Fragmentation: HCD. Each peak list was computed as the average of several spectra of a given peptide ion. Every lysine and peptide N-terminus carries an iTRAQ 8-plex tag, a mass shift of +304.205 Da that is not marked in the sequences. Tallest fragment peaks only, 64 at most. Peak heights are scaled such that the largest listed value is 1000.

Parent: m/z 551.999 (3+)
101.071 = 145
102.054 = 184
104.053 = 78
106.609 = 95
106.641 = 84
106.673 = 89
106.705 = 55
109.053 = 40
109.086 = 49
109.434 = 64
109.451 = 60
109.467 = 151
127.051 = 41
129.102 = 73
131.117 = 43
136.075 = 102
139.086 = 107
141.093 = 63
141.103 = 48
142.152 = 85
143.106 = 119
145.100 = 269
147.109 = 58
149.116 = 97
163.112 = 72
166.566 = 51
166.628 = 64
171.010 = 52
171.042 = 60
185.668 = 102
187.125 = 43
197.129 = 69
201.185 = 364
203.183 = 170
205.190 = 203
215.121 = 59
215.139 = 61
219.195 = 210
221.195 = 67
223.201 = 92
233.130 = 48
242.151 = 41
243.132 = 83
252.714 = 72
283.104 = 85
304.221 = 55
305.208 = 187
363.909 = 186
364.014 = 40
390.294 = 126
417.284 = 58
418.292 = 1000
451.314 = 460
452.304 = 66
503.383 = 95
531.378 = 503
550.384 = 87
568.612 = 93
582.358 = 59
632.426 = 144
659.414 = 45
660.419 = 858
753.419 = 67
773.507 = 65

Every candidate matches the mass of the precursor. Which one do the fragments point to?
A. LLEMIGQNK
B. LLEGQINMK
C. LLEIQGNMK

C; LLEIQGNMK. Match counts for b and y ions: 4 for A, 5 for B and 7 for C.

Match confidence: 99%
Peaks accounted for: 451.31 y1; 582.36 y2; 753.42 y4; 418.29 b1; 531.38 b2; 660.42 b3; 773.51 b4; 390.29 a1; 503.38 a2; 632.43 a3; 215.14 internal LE-CO; 242.15 internal IQ; 243.13 internal LE; 101.07 immonium Q; 102.05 immonium E; 104.05 immonium M; 305.21 whole tag